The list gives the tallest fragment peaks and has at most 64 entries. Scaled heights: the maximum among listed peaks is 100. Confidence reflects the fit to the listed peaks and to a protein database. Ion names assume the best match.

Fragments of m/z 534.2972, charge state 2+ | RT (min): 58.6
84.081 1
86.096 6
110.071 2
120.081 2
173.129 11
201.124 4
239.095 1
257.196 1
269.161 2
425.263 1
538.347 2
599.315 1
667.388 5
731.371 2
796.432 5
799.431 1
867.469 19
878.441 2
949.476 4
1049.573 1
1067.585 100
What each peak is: 1067.585 prec; 867.469 y7; 173.129 a2; 86.096 imm(L/I); 796.432 y6; 667.388 y5; 201.124 b2; 538.347 y4; 110.071 imm(H); 269.161 y2; 799.431 b7; 425.263 y3
Rank 1: SLAEELRHI
Chance of being right: 99%
Chemical formula: C46H78N14O15
Monoisotopic mass: 1066.5771 Da
Precursor mass error: +2.6 ppm
Bonds covered: 6 of 8
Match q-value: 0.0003
Measured neutral mass: 1066.580 Da

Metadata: The sample was taken from Homo sapiens. Conditions of this sample: run type: fraction series; strain: SK-N-MC expressing HLA-A*02:01; material: cells; health: Ewing sarcoma; treatment: untreated; extract: HLA class I peptides (bb7.2 immunoprecipitation); fraction: 5. The peptides went into the measurement without being digested by a protease. Data acquired on Orbitrap Fusion.